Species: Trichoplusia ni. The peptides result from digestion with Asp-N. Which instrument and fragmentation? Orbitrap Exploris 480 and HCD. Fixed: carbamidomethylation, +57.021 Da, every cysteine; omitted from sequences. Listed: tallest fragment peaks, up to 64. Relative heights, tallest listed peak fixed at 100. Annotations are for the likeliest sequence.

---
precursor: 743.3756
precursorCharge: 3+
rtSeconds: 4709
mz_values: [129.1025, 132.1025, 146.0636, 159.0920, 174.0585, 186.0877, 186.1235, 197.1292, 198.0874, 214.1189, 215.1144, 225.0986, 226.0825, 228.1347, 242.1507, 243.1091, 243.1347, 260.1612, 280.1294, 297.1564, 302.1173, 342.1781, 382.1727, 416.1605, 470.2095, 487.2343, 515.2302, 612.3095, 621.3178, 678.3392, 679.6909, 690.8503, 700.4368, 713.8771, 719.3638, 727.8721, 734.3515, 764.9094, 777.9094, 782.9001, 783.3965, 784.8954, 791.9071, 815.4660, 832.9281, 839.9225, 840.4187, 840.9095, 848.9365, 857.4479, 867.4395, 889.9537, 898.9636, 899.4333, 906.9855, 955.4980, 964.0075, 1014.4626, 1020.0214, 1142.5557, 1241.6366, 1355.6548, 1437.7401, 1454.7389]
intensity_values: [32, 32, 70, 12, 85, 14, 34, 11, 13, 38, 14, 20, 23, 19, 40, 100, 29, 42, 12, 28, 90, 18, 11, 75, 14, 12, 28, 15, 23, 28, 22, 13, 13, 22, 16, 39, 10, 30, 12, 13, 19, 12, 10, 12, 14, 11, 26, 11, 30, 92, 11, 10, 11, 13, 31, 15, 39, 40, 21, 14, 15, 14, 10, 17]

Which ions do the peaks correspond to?
132.1025 is y1; 260.1612 is y2; 700.4368 is y6; 815.4660 is y7; 764.9094 is y13++; 857.4479 is y15++; 906.9855 is y16++; 964.0075 is y17++; 174.0585 is b1; 302.1173 is b2; 416.1605 is b3; 515.2302 is b4; 242.1507 is y2-H2O; 243.1347 is y2-NH3; 848.9365 is y15-NH3++; 955.4980 is y17-NH3++; 146.0636 is a1; 487.2343 is a4; 186.0877 is internal GQ; 186.1235 is internal NV-CO; 214.1189 is internal NV; 215.1144 is internal QN-CO; 228.1347 is internal NI; 243.1091 is internal QN; 342.1781 is internal QNV

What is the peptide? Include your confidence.
(ac)-MQNVGQSENRNIDKVNVQL
Confidence: very high, 99%

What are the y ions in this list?
y1, y2, y6, y7, y13, y15, y16 and y17.

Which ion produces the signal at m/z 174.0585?
m/z 174.0585 is b1: the first residue (M), charge 1+.

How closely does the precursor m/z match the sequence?
The theoretical m/z is 743.3745, which gives an error of +1.5 ppm.

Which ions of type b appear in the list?
b1, b2, b3 and b4.